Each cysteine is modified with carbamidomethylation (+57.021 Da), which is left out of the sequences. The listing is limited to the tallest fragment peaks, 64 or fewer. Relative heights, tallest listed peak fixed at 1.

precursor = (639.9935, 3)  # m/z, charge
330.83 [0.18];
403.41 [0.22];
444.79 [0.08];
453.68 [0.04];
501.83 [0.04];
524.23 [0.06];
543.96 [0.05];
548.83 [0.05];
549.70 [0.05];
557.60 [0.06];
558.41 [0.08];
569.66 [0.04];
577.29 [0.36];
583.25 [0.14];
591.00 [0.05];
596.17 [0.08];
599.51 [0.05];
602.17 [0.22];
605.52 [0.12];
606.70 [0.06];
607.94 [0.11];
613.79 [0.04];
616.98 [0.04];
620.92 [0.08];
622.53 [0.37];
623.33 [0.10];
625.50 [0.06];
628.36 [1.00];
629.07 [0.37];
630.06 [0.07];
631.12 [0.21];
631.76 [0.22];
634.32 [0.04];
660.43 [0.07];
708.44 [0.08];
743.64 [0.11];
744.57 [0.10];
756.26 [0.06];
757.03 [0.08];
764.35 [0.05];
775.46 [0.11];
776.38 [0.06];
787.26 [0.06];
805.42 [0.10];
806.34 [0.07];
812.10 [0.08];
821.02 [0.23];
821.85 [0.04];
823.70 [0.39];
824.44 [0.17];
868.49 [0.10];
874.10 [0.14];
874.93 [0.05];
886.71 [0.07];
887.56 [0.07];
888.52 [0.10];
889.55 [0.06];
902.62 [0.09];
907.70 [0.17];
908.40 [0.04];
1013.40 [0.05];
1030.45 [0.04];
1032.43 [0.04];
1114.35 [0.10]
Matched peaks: 660.43 [y5], 330.83 [y5^2], 775.46 [y6], 888.52 [y7], 743.64 [y12^2], 823.70 [y13^2], 874.10 [y14^2], 583.25 [y14^3], 902.62 [y15^2], 602.17 [y15^3], 1030.45 [b9], 764.35 [b13^2], 886.71 [b15^2], 620.92 [b11-H2O^2], 776.38 [y6 iso1], 889.55 [y7 iso1]
Interpretation: NGTCAHEFIIDLRPFK (high)
PTMs: only the fixed ones; Formula: C86H132N24O24S; Theoretical neutral mass: 1916.9567 Da; Mass error: +1.0 ppm; Matched intensity: 25%; Backbone bonds with an ion: 9 of 15; Protein match: Glycine cleavage system P protein (KP509_33G048300, A0A8T2QQG9); Protein positions: 873-888; Measured neutral mass: 1916.959 Da

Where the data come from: Organism of origin: Ceratopteris richardii. The sample: run type: fraction series; material: frond extract; extract: native extract, size exclusion chromatography. The peptides come from proteins digested with trypsin. Acquired on Orbitrap Fusion. Expect fragment mass errors of up to 0.5 m/z.